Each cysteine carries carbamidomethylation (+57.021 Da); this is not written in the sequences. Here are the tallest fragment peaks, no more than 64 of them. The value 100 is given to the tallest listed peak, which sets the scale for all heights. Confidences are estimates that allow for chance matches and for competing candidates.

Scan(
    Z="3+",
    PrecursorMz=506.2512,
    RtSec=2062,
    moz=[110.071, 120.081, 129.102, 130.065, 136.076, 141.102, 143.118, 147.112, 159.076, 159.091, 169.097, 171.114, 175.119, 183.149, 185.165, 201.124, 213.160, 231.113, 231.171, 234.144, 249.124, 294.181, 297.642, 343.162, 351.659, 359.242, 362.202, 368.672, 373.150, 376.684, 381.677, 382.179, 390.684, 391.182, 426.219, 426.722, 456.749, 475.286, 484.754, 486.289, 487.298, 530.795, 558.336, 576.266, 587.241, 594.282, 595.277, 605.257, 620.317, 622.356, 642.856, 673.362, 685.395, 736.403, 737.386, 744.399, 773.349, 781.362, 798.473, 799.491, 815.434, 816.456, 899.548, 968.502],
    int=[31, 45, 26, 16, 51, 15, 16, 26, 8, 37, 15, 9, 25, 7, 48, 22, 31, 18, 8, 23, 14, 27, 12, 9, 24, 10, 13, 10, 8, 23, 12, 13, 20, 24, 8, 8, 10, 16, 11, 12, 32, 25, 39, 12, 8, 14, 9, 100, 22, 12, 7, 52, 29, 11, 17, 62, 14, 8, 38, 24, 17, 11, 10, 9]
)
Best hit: PASSFDPAADAQALR
Conf.: 0.99
Modifications: none
Formula: C65H101N19O23
Monoisotopic mass: 1515.7318 Da
Error: +0.0 ppm
Intensity explained: 34%
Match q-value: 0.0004
Measured neutral mass: 1515.732 Da
Order not shown by the fragments: P1-A2, F5-D6, A13-L14
Ions assigned: immonium F 120.081, a2 141.102, b2 169.097, y1 175.119, b4 343.162, y3 359.242, y9++ 456.749, y4 487.298, y5 558.336, b6-H2O 587.241, b6 605.257, y6 673.362, y7 744.399, b8 773.349, y8 815.434

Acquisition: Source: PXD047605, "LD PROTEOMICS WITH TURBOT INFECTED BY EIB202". The sample comes from Scophthalmus maximus. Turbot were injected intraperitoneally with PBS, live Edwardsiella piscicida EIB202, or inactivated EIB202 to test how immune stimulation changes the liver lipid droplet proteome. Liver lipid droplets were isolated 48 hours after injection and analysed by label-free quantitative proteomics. Recorded for this sample: material: liver lipid droplets; time: 48 hours post-injection; treatment: PBS injection (control). The peptides come from proteins digested with trypsin. The instrument in this experiment was Q Exactive HF; ions were fragmented by HCD.